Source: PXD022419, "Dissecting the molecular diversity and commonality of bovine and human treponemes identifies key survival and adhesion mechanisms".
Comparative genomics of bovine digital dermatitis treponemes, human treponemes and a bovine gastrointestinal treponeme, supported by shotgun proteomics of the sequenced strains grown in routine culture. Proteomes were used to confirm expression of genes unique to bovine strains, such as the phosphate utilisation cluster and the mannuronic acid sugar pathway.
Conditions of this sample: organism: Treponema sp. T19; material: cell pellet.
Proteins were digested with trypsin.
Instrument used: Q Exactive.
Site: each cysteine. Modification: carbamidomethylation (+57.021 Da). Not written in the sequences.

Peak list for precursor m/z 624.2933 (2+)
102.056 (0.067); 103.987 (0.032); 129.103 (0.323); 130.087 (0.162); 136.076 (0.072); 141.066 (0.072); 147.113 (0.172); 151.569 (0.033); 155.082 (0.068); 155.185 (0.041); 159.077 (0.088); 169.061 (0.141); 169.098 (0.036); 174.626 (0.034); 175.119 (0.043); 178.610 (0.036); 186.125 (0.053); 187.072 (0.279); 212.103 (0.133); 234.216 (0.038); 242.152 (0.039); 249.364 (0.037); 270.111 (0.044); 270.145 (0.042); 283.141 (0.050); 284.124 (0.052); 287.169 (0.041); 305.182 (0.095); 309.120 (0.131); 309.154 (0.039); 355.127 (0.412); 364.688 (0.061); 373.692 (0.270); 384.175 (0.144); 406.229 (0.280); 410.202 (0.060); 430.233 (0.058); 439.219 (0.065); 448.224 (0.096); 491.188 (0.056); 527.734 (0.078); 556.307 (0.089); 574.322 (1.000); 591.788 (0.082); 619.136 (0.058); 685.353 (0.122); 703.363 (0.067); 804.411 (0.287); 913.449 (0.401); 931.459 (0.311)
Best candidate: EGADATEPATGTK (very high)
Modified residues: none
Formula: C50H82N14O23
Share of listed intensity explained: 57%
Cleavages seen: 7 of 12
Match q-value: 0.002
Protein: Cytochrome c-type biogenesis protein H TPR domain-containing protein (HMPREF9195_01788, A0AA87NQN6)
Protein positions: 894-906
Order not shown by the fragments: E1-G2, A3-A5, P8-A9, G11-T12
Peak annotations: 147.11 [y1+]; 305.18 [y3+]; 406.23 [y4+]; 574.32 [y6+]; 703.36 [y7+]; 804.41 [y8+]; 187.07 [b2+]; 129.10 [y1-H2O+]; 130.09 [y1-NH3+]; 287.17 [y3-H2O+]; 556.31 [y6-H2O+]; 685.35 [y7-H2O+]; 169.06 [b2-H2O+]; 355.13 [b4-H2O+]; 102.06 [a1+]; 159.08 [a2+]; 169.10 [int(PA)]; 270.15 [int(PAT)]